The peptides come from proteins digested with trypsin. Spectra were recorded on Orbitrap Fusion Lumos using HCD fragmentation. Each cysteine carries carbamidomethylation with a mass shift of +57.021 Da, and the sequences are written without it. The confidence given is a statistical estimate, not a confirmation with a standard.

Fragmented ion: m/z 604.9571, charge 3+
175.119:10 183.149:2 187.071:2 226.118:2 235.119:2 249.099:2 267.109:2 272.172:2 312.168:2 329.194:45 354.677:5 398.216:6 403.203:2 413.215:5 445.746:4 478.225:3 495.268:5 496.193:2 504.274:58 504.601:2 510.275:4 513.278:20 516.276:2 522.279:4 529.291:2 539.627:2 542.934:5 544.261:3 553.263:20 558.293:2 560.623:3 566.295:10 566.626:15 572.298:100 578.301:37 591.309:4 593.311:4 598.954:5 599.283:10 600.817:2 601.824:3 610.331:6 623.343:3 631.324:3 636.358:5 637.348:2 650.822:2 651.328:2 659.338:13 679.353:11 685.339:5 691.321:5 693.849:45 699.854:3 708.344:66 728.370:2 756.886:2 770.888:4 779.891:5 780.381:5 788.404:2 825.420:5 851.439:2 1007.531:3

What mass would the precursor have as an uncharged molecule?
The neutral mass is 1811.849 Da, from (m/z − 1.00728) × 3.

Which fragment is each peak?
mz,ion
175.119,y1+ +R
329.194,y3+ +PG
496.193,y4+ +S(ph)
553.263,y10++
542.934,y14+++
187.071,b2+ +GE
593.311,b5+ +LHR
708.344,b6+ +D
354.677,b6++
403.203,b7++ +P
601.824,b11++
659.338,b12++ +D
312.168,y3-NH3+
398.216,y4-H3PO4+
1007.531,y10-H3PO4+
504.274,y10-H3PO4++
544.261,y10-H2O++
691.321,b6-NH3+
650.822,b12-NH3++
693.849,b13-H3PO4++
770.888,b15-H3PO4++
572.298,p-H3PO4+++
598.954,p-H2O+++
599.283,p-NH3+++
522.279,internal LHRD
610.331,internal PLGARD
651.328,b12-NH3++ iso1

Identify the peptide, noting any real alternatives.
- GELHRDPLGARDS(ph)PGR (prob. 99%)